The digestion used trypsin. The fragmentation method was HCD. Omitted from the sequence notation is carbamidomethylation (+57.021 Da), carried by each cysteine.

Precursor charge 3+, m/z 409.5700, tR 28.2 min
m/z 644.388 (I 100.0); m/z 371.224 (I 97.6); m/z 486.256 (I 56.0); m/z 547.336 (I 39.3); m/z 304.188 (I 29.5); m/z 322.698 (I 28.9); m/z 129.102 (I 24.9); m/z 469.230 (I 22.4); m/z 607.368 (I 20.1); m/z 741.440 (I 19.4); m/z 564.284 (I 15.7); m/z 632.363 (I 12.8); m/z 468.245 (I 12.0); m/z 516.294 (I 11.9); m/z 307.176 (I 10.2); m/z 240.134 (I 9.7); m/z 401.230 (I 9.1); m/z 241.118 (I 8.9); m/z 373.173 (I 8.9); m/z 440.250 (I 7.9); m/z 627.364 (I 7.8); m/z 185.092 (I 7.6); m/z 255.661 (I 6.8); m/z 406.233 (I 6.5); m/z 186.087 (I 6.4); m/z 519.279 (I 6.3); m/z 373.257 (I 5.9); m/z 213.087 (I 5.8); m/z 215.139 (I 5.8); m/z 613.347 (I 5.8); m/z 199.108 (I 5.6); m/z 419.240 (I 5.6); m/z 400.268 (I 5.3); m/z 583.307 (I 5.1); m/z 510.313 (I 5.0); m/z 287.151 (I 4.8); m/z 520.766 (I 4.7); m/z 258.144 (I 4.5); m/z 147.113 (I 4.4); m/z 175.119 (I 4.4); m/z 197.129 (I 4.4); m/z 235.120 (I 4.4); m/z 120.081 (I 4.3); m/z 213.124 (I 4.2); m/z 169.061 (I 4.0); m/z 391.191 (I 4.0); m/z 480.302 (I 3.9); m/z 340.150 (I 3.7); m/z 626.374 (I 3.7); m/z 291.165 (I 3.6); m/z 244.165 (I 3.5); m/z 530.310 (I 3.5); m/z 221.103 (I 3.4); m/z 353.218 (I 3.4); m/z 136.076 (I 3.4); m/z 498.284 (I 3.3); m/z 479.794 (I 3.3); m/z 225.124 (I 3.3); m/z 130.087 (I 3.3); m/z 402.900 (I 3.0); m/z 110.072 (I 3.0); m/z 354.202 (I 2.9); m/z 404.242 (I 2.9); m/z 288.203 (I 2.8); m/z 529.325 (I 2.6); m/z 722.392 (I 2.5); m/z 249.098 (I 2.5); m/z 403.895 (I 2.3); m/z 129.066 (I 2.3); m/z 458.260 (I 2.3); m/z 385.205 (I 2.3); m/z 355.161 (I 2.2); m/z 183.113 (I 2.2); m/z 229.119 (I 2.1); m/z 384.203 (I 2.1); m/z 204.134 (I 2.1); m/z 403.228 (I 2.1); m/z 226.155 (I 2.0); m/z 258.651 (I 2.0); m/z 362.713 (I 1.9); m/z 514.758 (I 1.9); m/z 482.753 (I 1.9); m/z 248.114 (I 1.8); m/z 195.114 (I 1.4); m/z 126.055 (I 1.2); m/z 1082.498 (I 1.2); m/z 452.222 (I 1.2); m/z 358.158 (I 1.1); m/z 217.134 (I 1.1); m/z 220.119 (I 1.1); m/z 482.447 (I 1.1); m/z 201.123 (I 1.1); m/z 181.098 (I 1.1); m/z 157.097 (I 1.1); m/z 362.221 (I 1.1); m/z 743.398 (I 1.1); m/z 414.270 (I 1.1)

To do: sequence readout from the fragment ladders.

For precursor m/z 409.5700 and charge 3+: neutral mass 1225.688 Da.

The y series is read from the C-terminus and starts from water plus a proton (19.018):
y1 147.113: +128.095 = K
y2 244.165: +97.052 = P
y3 400.268: +156.103 = R
y4 547.336: +147.068 = F
y5 644.388: +97.052 = P
y6 741.440: +97.052 = P
Step from the final y ion to the whole peptide (MH+): 485.26 = a gap that this step does not resolve

b series, N-terminal residue first, counted from a proton (1.007):
b2 258.144: +257.137 = a gap that fits E + K, or R + T (order open)
b3 371.224: +113.080 = L/I
b4 486.256: +115.032 = D
b5 583.307: +97.051 = P

What the steps support is [257.137 Da]LDPPFRPK; they leave the rest open. Any L could be I.

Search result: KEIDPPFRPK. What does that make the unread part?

Gap 257.137 -> KE (257.138)
Total: 1225.682 Da calculated, 1225.688 Da from the precursor.

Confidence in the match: 0.90
Fragment assignments: 644.388 = y5; 371.224 = b3; 486.256 = b4; 547.336 = y4; 322.698 = y5 2+; 129.102 = y1-H2O; 469.230 = b4-NH3; 741.440 = y6; 468.245 = b4-H2O; 240.134 = b2-H2O; 401.230 = int. PFR; 241.118 = b2-NH3; 627.364 = y5-NH3; 185.092 = int. DP-CO; 213.087 = int. DP; 400.268 = y3; 583.307 = b5; 258.144 = b2; 147.113 = y1; 235.120 = b4-NH3 2+; 120.081 = Imm-F; 340.150 = int. EID-H2O; 244.165 = y2; 530.310 = y4-NH3; 353.218 = b3-H2O; 498.284 = int. PPFR; 130.087 = y1-NH3; 354.202 = b3-NH3; 529.325 = y4-H2O; 403.895 = precursor-NH3 3+; 458.260 = a4; 229.119 = int. ID; 226.155 = y2-H2O; 362.713 = y6-NH3 2+; 195.114 = int. PP; 358.158 = int. EID; 201.123 = int. ID-CO